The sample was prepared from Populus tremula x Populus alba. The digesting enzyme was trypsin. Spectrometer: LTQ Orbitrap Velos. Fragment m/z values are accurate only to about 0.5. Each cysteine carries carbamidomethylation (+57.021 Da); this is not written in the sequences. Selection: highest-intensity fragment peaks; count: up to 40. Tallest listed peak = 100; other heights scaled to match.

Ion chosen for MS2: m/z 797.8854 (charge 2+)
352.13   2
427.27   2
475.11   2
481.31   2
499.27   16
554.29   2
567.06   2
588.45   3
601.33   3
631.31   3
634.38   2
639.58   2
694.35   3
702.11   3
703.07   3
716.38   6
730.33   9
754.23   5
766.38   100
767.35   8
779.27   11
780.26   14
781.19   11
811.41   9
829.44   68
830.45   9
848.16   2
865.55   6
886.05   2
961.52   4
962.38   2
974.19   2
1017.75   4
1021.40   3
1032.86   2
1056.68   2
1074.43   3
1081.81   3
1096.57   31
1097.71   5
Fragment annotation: nothing assigned
Match: unassigned
Neutral mass: 1593.756 Da